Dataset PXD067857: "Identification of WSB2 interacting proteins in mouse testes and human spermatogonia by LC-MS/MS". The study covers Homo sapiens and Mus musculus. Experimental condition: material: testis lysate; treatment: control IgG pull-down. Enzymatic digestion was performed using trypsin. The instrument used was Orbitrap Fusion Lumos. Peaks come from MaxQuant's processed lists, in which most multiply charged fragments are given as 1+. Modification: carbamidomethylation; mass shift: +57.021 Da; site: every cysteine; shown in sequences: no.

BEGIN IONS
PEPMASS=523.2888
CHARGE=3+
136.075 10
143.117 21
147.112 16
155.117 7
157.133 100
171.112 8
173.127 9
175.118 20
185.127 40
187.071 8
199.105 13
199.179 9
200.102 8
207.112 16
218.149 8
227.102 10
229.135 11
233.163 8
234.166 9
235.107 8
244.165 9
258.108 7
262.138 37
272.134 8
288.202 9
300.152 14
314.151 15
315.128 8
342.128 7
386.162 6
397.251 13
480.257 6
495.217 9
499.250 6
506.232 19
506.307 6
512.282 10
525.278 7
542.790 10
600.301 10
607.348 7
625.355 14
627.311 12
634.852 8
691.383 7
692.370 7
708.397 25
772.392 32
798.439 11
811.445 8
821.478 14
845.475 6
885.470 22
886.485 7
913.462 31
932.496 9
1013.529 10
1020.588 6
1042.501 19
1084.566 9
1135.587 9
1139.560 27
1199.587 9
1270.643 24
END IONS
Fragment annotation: 147.11 -> y1 +K, 397.25 -> y3 +HL, 512.28 -> y4 +D, 625.36 -> y5 +L, 772.39 -> y6 +M[Oxidation], 885.47 -> y7 +L, 1013.53 -> y8 +Q, 1084.57 -> y9 +A, 542.79 -> y9 2+, 1199.59 -> y10 +D, 600.30 -> y10 2+, 1270.64 -> y11 +A, 692.37 -> y12 2+ +L, 185.13 -> b2 +AL, 607.35 -> y5-H2O, 708.40 -> y6-CH4SO, 821.48 -> y7-CH4SO, 627.31 -> y11-NH3 2+, 157.13 -> a2, 258.11 -> ADA internal, 300.15 -> LAD internal, 315.13 -> DAQ internal, 386.16 -> ADAQ internal
Candidate: ALLADAQLM[Oxidation]LDHLK (about even, 50%); or ALLADAQIM[Oxidation]LDHLK (about even, 50%)